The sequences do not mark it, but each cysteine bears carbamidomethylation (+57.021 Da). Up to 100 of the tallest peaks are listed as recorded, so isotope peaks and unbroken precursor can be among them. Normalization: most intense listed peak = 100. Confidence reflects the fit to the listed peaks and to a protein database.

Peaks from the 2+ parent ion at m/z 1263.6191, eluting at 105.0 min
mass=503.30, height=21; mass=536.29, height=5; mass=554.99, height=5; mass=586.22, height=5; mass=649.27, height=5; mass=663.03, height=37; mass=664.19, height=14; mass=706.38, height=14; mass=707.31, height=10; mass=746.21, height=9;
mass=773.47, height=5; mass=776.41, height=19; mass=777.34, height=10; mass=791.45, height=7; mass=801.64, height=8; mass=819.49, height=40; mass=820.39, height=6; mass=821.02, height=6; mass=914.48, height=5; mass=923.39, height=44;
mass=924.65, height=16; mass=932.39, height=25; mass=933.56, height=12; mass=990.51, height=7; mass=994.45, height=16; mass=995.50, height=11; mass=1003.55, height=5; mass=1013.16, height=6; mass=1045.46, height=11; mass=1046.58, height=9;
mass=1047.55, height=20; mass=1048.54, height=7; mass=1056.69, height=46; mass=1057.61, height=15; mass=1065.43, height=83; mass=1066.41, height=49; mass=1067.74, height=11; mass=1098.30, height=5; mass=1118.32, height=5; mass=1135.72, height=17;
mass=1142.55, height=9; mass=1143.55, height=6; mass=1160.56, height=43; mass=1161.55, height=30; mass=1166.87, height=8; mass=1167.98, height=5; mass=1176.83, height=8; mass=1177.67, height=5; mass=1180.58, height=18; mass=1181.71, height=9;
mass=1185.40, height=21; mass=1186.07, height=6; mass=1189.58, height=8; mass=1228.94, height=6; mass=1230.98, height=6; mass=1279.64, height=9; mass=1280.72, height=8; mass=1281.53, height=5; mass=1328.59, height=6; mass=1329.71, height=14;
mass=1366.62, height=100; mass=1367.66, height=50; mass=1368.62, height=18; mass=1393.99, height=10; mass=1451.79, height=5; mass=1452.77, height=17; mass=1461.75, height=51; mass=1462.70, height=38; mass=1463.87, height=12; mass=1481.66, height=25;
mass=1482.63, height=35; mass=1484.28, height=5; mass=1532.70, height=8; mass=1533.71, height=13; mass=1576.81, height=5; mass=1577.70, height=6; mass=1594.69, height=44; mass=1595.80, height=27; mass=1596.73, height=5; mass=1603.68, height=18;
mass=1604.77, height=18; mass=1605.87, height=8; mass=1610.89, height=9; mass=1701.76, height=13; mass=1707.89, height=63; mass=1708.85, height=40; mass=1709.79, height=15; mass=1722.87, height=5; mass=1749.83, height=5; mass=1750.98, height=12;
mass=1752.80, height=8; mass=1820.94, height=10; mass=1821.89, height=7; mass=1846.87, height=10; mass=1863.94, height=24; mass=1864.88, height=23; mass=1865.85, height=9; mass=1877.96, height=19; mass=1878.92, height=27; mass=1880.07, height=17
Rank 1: [+27.9949]-EVGTPHGIILDSVDAAFICPGSSR
Posterior probability: 0.85
Mods: formylation on the N-terminus
Calculated mass: 2525.2220 Da
Precursor mass error: +0.6 ppm
Share of listed intensity explained: 70%
Bonds covered: 16 of 23
Protein match: Hemopexin (HPX, P02790)
Protein positions: 348-371
Species: Homo sapiens
Peaks accounted for:
y5 503.30
b6 649.27
b7 706.38
y7 776.41
y7 isotope 777.34
a8 791.45
b8 819.49
b8 isotope 820.39
b9-H2O 914.48
y8 923.39
b9 932.39
b9 isotope 933.56
y9 994.45
y9 isotope 995.50
b10 1045.46
b10 isotope 1046.58
y10-H2O or y20-H2O^2 1047.55
y20^2 1056.69
y10 1065.43
y10 isotope 1066.41
y22^2 1135.72
b11-H2O 1142.55
b11 1160.56
b11 isotope 1161.55
y11 1180.58
y11 isotope 1181.71
y12 1279.64
y12 isotope 1280.72
b13-H2O 1328.59
y13 1366.62
y13 isotope 1367.66
b14 1461.75
b14 isotope 1462.70
y14 1481.66
b15 1532.70
y15-H2O 1576.81
y15-NH3 1577.70
y15 1594.69
y15 isotope 1595.80
b16 1603.68
b16 isotope 1604.77
y16 1707.89
y16 isotope 1708.85
a17 1722.87
b17 1750.98
y17 1820.94
y17 isotope 1821.89
b18 1863.94
b18 isotope 1864.88
y18 1877.96

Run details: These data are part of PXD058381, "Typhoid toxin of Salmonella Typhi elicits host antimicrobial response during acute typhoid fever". Material from Homo sapiens was analysed. Experimental condition: material: blood plasma, immunodepleted of 14 abundant proteins. The proteins were cleaved with trypsin. Acquisition details: instrument LTQ Orbitrap Elite, fragmentation CID. Low-resolution MS/MS; allow 0.5 m/z on fragment masses.